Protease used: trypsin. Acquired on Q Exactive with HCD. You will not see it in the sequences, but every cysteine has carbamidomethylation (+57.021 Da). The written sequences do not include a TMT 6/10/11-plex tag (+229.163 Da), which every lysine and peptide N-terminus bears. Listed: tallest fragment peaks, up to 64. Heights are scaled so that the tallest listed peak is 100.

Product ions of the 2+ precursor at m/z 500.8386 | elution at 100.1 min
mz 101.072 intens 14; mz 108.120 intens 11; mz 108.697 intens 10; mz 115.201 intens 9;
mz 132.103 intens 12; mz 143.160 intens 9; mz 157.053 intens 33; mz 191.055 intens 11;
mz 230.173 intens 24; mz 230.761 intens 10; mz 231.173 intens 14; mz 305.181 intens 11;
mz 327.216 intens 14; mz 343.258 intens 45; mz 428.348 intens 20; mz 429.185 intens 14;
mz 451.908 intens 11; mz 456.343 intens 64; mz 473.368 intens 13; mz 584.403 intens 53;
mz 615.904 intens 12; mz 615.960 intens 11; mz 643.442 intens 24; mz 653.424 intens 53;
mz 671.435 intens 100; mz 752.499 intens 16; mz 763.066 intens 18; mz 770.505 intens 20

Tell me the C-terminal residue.
L/I = leucine or isoleucine.

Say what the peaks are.
imm Q at 101.072, y1 at 132.103, whole tag at 230.173, y2 at 231.173, b1 at 343.258, a2 at 428.348, b2 at 456.343, b3 at 584.403, a4 at 643.442, b4-H2O at 653.424, b4 at 671.435, b5-H2O at 752.499, b5 at 770.505

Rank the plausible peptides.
{"LLQSVVI": "98%"}

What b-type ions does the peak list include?
b1, b2, b3, b4 and b5.

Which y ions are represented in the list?
y1 and y2.